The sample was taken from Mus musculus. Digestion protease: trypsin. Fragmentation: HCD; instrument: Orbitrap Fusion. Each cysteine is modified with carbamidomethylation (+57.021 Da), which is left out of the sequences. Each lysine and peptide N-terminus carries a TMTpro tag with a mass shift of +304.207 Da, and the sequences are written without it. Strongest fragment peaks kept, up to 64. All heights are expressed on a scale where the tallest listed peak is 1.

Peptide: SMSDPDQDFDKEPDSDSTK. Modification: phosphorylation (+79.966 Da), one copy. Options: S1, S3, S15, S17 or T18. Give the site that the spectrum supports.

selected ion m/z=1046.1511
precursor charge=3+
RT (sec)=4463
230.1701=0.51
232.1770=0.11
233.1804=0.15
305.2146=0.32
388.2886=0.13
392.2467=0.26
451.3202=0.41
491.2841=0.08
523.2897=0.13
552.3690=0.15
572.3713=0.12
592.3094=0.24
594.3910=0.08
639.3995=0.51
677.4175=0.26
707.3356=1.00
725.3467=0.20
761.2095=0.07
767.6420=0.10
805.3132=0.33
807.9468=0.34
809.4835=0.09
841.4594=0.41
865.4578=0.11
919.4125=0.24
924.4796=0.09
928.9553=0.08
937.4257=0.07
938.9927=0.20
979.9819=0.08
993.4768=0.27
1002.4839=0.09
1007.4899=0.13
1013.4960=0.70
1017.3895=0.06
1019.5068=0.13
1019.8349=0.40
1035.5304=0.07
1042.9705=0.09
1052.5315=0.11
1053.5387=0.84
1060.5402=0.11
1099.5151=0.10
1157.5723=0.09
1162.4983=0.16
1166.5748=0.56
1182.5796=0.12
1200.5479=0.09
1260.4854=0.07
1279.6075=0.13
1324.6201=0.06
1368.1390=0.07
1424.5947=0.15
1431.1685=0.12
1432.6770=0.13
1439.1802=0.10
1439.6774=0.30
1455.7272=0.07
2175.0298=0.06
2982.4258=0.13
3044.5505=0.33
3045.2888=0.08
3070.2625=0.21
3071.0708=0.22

Answer: S3 (SMS[+79.9663]DPDQDFDKEPDSDSTK). b1 at 392.2467 and b2 at 523.2897 can be explained by S3 but not by S1. A modification at S3 accounts for y5 at 841.4594, y7 at 1053.5387 and y15^2 at 1166.5748, whereas one at S15 does not. On the basis of y3 at 639.3995, y7 at 1053.5387 and y15^2 at 1166.5748, the site that fits is S3, not S17.

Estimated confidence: confident
Peak labels:
intact tag	305.2146
b1	392.2467
y1	451.3202
b2	523.2897
y2	552.3690
b3-H3PO4	592.3094
y3	639.3995
b4-H3PO4	707.3356
b4	805.3132
y9^2	807.9468
y5	841.4594
y10^2	865.4578
b6-H3PO4	919.4125
b11-H3PO4^2	928.9553
y11^2	938.9927
b12-H3PO4^2	993.4768
prec-H3PO4^3	1013.4960
b6	1017.3895
y7-H2O	1035.5304
y7	1053.5387
y13^2	1060.5402
b14-H3PO4^2	1099.5151
y15-H2O^2	1157.5723
b8-H3PO4	1162.4983
y15^2	1166.5748
y8	1182.5796
b16-H3PO4^2	1200.5479
b8	1260.4854
b10-H3PO4	1424.5947